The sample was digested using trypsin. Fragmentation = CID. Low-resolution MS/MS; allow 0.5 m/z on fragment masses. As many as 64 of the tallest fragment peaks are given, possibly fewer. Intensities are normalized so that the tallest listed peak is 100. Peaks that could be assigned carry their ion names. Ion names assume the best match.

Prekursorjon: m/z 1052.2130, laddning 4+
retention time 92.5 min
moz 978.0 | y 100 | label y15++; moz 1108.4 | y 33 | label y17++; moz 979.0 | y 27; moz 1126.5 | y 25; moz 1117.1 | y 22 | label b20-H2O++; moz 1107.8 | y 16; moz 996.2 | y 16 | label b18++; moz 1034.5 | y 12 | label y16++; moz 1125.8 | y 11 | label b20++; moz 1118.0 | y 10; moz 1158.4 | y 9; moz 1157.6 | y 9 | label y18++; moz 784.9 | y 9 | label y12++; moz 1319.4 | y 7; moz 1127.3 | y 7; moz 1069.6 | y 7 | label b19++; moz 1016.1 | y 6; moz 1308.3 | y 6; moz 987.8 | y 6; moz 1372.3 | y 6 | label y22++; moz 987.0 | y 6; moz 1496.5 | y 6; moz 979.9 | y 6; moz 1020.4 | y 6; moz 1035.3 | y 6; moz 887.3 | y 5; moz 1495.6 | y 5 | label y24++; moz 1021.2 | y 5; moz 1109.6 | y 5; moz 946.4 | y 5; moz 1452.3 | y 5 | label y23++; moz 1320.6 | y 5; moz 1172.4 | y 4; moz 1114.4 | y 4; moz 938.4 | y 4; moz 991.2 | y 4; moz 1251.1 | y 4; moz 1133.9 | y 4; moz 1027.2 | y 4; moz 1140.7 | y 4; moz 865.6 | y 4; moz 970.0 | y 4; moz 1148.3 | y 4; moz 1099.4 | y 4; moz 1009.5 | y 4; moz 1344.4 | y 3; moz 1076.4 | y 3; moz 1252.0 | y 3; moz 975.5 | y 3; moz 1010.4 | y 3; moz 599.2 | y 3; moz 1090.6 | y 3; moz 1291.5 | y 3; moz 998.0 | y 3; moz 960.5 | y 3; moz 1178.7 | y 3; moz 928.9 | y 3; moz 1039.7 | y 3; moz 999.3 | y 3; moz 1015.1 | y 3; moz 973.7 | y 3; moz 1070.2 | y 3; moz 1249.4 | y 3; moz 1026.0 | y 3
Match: HC(cam)GYLALVTSLSC(cam)GADWVFIPEC(cam)PPDDDWEEHLC(cam)R via the M+1 peak
Confidence in the match: 0.40
Could also be: other (confidence 0.60)
Observed mass: 4204.823 Da (M+1 peak)